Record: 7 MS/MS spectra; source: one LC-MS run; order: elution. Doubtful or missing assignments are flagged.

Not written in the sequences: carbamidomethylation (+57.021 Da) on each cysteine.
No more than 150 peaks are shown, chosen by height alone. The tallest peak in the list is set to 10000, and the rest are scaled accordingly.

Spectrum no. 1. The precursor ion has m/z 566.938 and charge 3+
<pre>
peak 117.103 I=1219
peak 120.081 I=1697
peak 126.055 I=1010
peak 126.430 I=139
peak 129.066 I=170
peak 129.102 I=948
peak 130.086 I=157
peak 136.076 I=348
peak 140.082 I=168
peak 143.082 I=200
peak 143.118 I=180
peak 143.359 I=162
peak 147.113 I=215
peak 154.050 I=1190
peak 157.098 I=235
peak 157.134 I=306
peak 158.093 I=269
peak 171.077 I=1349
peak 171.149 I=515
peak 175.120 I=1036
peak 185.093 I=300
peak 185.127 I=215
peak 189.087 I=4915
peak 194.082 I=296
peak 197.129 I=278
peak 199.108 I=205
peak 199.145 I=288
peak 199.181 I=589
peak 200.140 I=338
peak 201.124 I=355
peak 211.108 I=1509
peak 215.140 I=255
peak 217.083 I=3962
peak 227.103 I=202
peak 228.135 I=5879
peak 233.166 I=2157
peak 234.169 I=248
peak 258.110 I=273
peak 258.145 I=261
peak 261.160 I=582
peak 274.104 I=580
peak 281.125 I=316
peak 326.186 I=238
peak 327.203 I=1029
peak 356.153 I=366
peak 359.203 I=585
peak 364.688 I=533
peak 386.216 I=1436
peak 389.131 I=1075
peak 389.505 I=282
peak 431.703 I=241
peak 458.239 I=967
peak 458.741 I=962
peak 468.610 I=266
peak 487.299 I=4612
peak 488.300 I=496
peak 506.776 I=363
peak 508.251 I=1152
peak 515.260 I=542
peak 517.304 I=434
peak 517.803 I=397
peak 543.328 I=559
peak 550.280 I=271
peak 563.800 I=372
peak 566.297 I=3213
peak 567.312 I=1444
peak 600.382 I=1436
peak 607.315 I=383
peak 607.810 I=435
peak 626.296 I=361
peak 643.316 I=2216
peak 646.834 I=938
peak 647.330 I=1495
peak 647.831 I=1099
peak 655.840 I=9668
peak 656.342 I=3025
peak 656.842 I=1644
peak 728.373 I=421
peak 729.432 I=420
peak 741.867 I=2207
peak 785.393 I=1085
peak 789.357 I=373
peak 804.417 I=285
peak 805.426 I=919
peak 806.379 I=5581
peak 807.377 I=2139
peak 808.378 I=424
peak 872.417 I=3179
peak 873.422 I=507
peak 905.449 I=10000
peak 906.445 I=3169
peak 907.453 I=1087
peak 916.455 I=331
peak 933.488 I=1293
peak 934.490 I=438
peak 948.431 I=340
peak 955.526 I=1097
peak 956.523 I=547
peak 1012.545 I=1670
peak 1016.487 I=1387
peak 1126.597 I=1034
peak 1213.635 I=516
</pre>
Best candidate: SEGDPSNGPEELPSRK, probability 99%
Modifications: none; Share of listed intensity explained: 43%
Peak labels: 129.10 y1-18, 130.09 y1-17, 147.11 y1, 157.10 internal PS-28, 185.09 internal PS, 189.09 a2, 199.11 internal PE-28, 217.08 b2, 227.10 internal PE, 274.10 b3, 389.13 b4, 487.30 y4, 488.30 y4 isotope, 506.78 y9^2, 563.80 y10^2, 600.38 y5, 607.32 y11^2, 646.83 y12-18^2, 647.33 y12-17^2, 647.83 y12-17^2 isotope, 655.84 y12^2, 656.34 y12^2 isotope, 656.84 y12^2 2nd isotope, 729.43 y6, 741.87 y14^2, 806.38 y15^2, 955.53 y8, 956.52 y8 isotope, 1012.55 y9, 1126.60 y10, 1213.64 y11

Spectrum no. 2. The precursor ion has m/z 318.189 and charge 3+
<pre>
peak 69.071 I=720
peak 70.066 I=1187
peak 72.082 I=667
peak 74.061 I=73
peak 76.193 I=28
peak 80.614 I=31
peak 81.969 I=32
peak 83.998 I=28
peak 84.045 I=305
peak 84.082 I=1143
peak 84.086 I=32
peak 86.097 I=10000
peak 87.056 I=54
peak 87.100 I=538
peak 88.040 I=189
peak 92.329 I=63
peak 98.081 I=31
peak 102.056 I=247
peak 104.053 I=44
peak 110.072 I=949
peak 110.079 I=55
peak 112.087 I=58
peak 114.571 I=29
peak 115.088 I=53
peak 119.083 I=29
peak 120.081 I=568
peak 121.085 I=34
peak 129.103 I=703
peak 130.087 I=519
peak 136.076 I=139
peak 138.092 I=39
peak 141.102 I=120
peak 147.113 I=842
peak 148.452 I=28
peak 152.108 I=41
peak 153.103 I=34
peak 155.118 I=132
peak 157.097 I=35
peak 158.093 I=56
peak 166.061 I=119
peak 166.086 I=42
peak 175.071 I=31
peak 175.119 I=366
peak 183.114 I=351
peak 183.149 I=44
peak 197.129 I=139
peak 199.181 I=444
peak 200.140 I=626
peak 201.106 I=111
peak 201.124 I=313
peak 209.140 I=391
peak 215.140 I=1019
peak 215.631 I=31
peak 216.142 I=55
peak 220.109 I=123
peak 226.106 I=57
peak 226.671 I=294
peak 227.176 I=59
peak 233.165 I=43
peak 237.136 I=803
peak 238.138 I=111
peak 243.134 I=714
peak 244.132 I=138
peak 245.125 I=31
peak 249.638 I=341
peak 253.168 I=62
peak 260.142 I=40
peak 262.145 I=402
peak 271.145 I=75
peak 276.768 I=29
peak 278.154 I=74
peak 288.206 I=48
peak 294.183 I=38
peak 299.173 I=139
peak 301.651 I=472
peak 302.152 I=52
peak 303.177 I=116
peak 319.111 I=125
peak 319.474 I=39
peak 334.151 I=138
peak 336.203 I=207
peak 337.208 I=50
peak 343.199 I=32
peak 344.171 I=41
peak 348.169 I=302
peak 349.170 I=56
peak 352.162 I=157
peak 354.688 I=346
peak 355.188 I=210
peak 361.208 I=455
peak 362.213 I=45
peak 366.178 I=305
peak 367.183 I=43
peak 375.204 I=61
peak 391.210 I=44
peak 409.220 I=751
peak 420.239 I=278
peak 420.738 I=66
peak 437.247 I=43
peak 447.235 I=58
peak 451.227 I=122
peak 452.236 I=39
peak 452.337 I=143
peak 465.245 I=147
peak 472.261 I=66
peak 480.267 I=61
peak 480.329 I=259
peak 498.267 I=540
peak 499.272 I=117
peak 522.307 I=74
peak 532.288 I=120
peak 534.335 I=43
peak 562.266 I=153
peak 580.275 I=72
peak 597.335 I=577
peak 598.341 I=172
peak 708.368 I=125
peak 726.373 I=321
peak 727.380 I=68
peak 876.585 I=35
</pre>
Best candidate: ILEVHVDK, probability 99%
Modifications: none; Share of listed intensity explained: 71%
Peak labels: 72.08 imm(V), 74.06 y1^2, 84.05 imm(E-18), 84.08 imm(K-17), 86.10 imm(L/I), 87.10 imm(L/I) isotope, 88.04 imm(D), 102.06 imm(E), 110.07 imm(H), 129.10 y1-18, 130.09 y1-17, 147.11 y1, 199.18 a2, 209.14 internal VH-28, 215.14 internal LE-28, 216.14 internal LE-28 isotope, 227.18 b2, 237.14 internal VH, 238.14 internal VH isotope, 243.13 internal LE, 244.13 y2-18, 249.64 y4^2, 299.17 y5^2, 336.20 internal VHV, 337.21 internal VHV isotope, 343.20 y3-18, 348.17 internal EVH-18, 349.17 internal EVH-18 isotope, 352.16 internal HVD, 354.69 y6-18^2, 355.19 y6-18^2 isotope, 361.21 y3, 362.21 y3 isotope, 366.18 internal EVH, 367.18 internal EVH isotope, 420.24 y7^2, 420.74 y7^2 isotope, 451.23 internal VHVD, 465.25 internal EVHV, 498.27 y4, 499.27 y4 isotope, 597.34 y5, 598.34 y5 isotope, 708.37 y6-18, 726.37 y6, 727.38 y6 isotope

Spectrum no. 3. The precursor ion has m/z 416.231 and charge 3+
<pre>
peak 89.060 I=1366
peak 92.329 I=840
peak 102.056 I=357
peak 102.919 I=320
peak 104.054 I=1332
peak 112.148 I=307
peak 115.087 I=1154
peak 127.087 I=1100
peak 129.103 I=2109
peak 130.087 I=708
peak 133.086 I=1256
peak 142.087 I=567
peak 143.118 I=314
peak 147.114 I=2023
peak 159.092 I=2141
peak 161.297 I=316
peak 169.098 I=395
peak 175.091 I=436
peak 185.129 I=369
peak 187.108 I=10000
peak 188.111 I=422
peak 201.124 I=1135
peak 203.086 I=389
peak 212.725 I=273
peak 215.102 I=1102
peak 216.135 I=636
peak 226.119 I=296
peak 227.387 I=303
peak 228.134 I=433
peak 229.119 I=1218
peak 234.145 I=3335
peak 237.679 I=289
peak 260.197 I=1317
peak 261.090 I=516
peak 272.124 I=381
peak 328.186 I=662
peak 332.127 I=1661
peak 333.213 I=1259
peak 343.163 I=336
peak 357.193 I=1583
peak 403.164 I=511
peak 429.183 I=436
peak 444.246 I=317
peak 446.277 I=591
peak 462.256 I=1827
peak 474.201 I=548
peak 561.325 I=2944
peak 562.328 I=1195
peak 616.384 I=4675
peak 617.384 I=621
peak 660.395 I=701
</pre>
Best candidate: AAMEALVVEVSK, probability 99%
Modifications: none; Share of listed intensity explained: 39%
Peak labels: 102.06 imm(E), 104.05 imm(M), 115.09 a2, 129.10 y1-18, 130.09 y1-17, 147.11 y1, 216.14 y2-18, 234.15 y2, 328.19 internal VVE, 332.13 internal AME, 333.21 y3, 403.16 b4, 444.25 y4-18, 462.26 y4, 474.20 b5, 561.33 y5, 562.33 y5 isotope, 660.40 y6

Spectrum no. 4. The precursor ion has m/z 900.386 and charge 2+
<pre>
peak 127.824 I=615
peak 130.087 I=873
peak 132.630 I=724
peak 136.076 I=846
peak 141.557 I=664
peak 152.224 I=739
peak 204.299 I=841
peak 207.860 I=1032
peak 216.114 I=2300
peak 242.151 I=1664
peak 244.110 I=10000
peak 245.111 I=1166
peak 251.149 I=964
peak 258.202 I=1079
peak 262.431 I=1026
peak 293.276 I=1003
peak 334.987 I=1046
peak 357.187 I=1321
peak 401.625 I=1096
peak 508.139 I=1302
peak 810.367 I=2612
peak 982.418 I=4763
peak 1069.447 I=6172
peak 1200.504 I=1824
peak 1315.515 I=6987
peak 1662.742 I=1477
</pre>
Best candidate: GWIQDMSGDTSSCLDK, probability 90%
Modifications: only the fixed ones; Share of listed intensity explained: 71%
Peak labels: 130.09 y1-17, 216.11 a2, 242.15 internal IQ, 244.11 b2, 245.11 b2 isotope, 810.37 y7, 982.42 y9, 1069.45 y10, 1200.50 y11, 1315.52 y12

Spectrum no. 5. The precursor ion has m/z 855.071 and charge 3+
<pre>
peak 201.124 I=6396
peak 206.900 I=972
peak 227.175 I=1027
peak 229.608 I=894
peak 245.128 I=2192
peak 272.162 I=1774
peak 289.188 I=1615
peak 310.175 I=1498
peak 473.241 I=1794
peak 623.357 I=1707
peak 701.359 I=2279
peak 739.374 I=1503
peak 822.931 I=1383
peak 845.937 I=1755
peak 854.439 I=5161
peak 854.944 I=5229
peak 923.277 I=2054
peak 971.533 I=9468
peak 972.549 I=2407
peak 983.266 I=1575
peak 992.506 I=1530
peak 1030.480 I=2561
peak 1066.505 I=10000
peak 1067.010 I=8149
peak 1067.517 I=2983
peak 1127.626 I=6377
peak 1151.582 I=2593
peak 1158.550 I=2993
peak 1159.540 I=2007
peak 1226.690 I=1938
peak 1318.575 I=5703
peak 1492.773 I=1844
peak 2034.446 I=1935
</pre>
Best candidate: SIACPFVEVEICGAEYDSNKFK, probability 90%
Modifications: only the fixed ones; Share of listed intensity explained: 43%
Peak labels: 201.12 b2, 272.16 b3, 473.24 internal PFVE, 623.36 y5, 1030.48 y8, 1066.51 y18^2, 1067.01 y18^2 isotope, 1067.52 y18^2 2nd isotope, 1158.55 y10, 1318.58 y11

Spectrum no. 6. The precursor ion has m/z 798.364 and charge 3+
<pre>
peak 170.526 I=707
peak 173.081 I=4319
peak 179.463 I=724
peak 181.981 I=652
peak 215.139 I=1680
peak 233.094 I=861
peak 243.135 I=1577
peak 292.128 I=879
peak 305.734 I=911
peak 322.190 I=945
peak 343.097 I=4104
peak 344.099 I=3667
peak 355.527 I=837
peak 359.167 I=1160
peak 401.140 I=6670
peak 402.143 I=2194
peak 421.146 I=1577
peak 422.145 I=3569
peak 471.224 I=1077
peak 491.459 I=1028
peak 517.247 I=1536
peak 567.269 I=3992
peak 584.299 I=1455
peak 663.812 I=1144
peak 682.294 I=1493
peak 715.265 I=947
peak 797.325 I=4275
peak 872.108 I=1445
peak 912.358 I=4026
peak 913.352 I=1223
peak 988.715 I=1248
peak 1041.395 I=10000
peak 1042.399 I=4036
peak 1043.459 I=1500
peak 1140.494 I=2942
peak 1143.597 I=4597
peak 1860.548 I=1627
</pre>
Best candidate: ELYTLLNENYVEDDDNMFR, probability 90%
Modifications: none; Share of listed intensity explained: 33%
Peak labels: 215.14 a2, 243.14 b2, 322.19 y2, 471.22 internal LNEN, 567.27 y4, 682.29 y5, 912.36 y7, 1041.40 y8, 1042.40 y8 isotope

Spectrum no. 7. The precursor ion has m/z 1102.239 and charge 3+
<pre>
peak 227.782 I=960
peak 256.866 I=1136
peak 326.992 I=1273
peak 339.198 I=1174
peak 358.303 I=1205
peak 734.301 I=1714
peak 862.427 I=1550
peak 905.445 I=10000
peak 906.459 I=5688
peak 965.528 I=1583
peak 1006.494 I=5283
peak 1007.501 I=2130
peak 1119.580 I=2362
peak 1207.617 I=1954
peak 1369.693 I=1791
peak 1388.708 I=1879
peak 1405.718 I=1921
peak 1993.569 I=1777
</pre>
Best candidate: LEAFTQATPVPLEFVQQAQSLTPQDYNLR, probability 60%
Peak labels: 862.43 b8, 905.45 y7, 1006.49 y8, 1007.50 y8 isotope, 1119.58 y9, 1405.72 y12

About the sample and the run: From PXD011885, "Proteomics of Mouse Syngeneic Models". Sampled organism(s): Mus musculus. Sample details: strain: A20; tumor type: B cell lymphoma; extract: membrane-enriched fraction. The protease used was trypsin. Instrument: Q Exactive (fragmentation by HCD).